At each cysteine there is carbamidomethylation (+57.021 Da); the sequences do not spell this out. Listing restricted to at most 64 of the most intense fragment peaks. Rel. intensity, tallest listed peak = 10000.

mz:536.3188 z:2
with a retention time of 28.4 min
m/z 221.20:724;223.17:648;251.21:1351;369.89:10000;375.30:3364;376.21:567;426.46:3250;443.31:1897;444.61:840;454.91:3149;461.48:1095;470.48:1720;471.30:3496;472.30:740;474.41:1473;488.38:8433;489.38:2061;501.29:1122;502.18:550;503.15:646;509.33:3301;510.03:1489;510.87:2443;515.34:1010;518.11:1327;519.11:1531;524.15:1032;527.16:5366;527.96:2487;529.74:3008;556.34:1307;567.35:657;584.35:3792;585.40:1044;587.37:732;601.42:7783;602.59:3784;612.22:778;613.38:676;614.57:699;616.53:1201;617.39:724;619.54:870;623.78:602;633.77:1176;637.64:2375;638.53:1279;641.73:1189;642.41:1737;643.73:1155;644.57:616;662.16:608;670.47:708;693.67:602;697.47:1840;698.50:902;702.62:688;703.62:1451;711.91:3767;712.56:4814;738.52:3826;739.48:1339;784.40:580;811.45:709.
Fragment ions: {"221.20": "b2+", "369.89": "y6++", "375.30": "y3+", "376.21": "y3+ isotope", "426.46": "y7++", "443.31": "a4+", "454.91": "y8++", "471.30": "b4+", "472.30": "b4+ isotope", "488.38": "y4+", "489.38": "y4+ isotope", "527.16": "precursor-H2O++", "556.34": "a5+", "567.35": "b5-NH3+", "584.35": "b5+", "585.40": "b5+ isotope", "601.42": "y5+", "602.59": "y5+ isotope", "697.47": "b6+", "698.50": "b6+ isotope", "738.52": "y6+", "739.48": "y6+ isotope", "784.40": "b7+"}
Matches: {"YGLHILSLR": "almost certain, 99%"}
Modified residues: none; Formula: C50H82N14O12; Theoretical neutral mass: 1070.6237 Da; Share of listed intensity explained: 55%; Neutral mass: 1070.623 Da

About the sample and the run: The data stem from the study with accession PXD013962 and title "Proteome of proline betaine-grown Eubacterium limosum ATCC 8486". Sample organism: Eubacterium limosum. Sample details: strain: ATCC 8486; material: cells; medium: defined medium with 50 mM proline betaine; treatment: growth substrate proline betaine. Proteins were subjected to digestion with trypsin. Acquisition was done on Orbitrap Fusion. Fragments were measured at unit resolution, so match them within 0.5 m/z.